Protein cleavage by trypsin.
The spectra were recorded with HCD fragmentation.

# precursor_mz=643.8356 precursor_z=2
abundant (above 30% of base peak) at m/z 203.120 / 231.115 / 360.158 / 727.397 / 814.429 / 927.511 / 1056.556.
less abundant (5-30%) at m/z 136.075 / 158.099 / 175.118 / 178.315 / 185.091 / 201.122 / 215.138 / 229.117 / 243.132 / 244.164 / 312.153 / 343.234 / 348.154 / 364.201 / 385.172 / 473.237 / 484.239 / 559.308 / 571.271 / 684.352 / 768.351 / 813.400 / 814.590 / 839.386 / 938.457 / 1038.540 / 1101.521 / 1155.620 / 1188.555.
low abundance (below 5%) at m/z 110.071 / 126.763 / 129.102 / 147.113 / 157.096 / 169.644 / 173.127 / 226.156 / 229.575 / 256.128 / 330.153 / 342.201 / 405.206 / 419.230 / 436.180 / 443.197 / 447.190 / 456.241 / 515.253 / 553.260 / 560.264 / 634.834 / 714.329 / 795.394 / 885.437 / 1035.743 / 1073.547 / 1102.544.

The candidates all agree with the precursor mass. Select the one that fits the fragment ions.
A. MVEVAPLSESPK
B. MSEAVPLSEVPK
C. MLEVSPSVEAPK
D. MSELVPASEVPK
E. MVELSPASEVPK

Candidate E, MVELSPASEVPK.

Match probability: 99%
Peak labels: y1-H2O = 129.102; y1 = 147.113; internal-SP-CO = 157.096; internal-LS-CO = 173.127; internal-SP = 185.091; internal-LS = 201.122; a2 = 203.120; internal-EL-CO = 215.138; y2-H2O = 226.156; internal-VE = 229.117; b2 = 231.115; internal-EL = 243.132; y2 = 244.164; internal-SPA = 256.128; internal-VEL = 342.201; y3 = 343.234; b3 = 360.158; y7²⁺ = 364.201; internal-PASE = 385.172; b4 = 473.237; internal-PASEV = 484.239; y5 = 559.308; p-H2O²⁺ = 634.834; y7 = 727.397; y8 = 814.429; y9 = 927.511; y10-H2O = 1038.540; y10 = 1056.556; y11 = 1155.620